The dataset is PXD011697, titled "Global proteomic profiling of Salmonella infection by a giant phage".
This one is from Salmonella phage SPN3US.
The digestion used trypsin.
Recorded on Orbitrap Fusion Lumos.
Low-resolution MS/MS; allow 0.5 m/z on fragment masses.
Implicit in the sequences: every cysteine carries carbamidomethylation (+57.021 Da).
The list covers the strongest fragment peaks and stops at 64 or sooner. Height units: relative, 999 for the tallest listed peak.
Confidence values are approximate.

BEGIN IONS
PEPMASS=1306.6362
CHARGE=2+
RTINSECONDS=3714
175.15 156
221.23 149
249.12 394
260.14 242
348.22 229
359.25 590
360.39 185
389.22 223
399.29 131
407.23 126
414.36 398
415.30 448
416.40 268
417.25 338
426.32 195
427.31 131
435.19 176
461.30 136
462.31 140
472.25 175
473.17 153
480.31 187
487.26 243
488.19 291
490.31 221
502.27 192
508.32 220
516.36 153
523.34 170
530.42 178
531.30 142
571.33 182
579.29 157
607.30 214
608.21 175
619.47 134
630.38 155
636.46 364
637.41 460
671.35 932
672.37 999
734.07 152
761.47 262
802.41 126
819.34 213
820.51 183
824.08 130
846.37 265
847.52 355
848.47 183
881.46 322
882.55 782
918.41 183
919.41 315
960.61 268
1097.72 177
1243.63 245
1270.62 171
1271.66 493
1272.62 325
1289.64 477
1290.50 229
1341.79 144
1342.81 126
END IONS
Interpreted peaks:
| m/z | ion |
|---|---|
| 671.35 | y12++ |
| 359.25 | y3 |
| 1271.66 | b11 |
| 249.12 | b2 |
| 1272.62 | b11 M+1 |
| 846.37 | y7 |
| 1243.63 | a11 |
| 487.26 | y4 |
| 348.22 | b3 |
| 490.31 | b4-H2O |
| 508.32 | b4 |
| 607.30 | b5 |
| 819.34 | b7-H2O |
| 480.31 | a4 |
| 360.39 | y3 M+1 |
| 918.41 | b8-H2O |
| 1270.62 | y11 |
| 579.29 | a5 |
| 175.15 | y1 |
| 221.23 | a2 |
| 1341.79 | y12 |
| 1342.81 | y12 M+1 |
Proposed peptide: TFVCVETVYATAPQQATEEKPSR, 90%
Molecular formula: C113H178N30O39S
Theoretical neutral mass: 2611.2588 Da
Matched intensity: 36%
Cleavages seen: 10 of 22
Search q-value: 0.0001
Precursor neutral mass: 2611.258 Da
Order taken from the database: T1-F2, E6-T11, P13-A16, T17-E19, P21-S22